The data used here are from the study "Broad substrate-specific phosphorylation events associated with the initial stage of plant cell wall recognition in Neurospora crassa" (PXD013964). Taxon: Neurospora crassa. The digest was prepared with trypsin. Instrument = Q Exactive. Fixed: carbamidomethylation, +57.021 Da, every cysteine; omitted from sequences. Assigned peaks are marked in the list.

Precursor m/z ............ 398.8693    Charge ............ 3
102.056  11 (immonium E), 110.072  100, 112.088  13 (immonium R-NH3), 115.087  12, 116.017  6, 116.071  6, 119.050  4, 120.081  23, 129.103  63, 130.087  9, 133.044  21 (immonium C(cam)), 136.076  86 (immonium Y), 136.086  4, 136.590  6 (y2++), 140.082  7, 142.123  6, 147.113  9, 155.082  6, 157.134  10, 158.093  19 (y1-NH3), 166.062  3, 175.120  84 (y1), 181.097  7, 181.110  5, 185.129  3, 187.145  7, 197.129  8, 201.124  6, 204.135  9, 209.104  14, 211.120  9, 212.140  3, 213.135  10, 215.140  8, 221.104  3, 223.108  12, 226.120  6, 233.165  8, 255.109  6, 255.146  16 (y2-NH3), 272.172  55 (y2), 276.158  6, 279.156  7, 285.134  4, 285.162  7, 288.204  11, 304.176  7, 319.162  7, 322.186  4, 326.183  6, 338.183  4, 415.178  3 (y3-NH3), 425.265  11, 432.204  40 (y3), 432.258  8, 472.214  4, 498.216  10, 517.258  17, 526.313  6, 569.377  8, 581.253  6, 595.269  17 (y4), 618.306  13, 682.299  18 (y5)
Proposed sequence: LKEAASYCPR
Confidence in the match: very likely, 95%
PTMs: only the fixed ones; Molecular formula: C51H83N15O16S; Backbone bonds with an ion: 5 of 9; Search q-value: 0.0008; Organism: Neurospora crassa